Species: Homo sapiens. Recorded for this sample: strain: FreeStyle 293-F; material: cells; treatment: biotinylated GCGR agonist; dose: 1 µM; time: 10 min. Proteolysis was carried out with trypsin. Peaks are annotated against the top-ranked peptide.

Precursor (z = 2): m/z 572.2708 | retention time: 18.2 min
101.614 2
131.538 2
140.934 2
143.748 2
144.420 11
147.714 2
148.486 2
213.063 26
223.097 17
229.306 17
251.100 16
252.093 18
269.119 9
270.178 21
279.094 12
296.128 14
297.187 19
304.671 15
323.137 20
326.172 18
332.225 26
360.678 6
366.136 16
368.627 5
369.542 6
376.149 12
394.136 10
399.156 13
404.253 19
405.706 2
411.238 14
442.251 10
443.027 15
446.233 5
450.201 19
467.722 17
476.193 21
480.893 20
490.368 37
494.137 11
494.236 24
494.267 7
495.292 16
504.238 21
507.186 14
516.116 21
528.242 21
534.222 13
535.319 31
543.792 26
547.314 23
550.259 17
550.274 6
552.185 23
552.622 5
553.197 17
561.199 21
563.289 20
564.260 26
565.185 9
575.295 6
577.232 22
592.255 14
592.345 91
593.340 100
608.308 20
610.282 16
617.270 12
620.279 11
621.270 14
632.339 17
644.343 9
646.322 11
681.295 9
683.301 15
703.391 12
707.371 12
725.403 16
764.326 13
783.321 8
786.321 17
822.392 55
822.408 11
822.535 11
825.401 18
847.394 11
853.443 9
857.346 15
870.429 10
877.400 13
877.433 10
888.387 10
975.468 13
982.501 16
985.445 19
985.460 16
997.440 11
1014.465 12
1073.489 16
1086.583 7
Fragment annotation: 592.35 = y4; 822.39 = y6; 332.23 = y2; 552.19 = b5; 528.24 = y8-NH3++; 985.46 = y7; 495.29 = y3; 707.37 = y5; 997.44 = b8
Peptide call: ASYDDPYK[Carbamidomethyl]K - moderate, 75%; or ASYDDPYKK[Carbamidomethyl] - very weak, 10%
Source protein: RNA-binding protein 14 (RBM14, Q96PK6)
Protein positions: 586-594
Measured neutral mass: 1142.527 Da